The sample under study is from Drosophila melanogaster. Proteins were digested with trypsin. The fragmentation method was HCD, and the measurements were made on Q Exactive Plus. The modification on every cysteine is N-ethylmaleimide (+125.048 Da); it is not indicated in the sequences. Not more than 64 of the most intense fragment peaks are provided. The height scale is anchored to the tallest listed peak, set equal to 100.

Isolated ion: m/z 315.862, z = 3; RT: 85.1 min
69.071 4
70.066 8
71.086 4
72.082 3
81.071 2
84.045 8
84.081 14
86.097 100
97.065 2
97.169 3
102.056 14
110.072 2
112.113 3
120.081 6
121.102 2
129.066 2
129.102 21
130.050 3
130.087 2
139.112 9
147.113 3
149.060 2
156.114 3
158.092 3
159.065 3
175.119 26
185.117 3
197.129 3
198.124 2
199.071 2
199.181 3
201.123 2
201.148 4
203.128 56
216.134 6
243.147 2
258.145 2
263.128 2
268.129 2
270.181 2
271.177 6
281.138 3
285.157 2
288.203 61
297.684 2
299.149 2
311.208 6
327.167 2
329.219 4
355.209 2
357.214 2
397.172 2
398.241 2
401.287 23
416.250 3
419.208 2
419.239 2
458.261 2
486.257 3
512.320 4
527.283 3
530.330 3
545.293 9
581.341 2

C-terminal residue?
Arginine (R).

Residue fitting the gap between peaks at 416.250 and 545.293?
Delta = 129.043; match: glutamate (E) (residue mass 129.043).

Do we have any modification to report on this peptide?
No reportable modification.

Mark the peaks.
84.05 → immonium E-H2O
84.08 → immonium K-NH3
86.10 → immonium L/I
102.06 → immonium E
158.09 → y1-NH3
175.12 → y1
198.12 → b2-H2O
201.12 → internal LS
201.15 → y3²⁺
216.13 → b2
271.18 → y2-NH3
288.20 → y2
311.21 → b3-H2O
329.22 → b3
357.21 → y6-NH3²⁺
398.24 → b4-H2O
401.29 → y3
416.25 → b4
458.26 → internal KLSE
512.32 → y4-H2O
527.28 → b5-H2O
530.33 → y4
545.29 → b5

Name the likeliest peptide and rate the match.
SKLSEILR
Chance of being right: 98%

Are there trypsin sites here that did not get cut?
The sequence shows 1: after K2.

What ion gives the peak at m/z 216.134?
m/z 216.134 is identified as b2, representing the first 2 residues (SK), charge 1+.

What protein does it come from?
Chromatin-remodeling complex ATPase chain Iswi (Iswi, Q24368), residues 266 to 273.

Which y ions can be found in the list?
y1, y2, y3 and y4.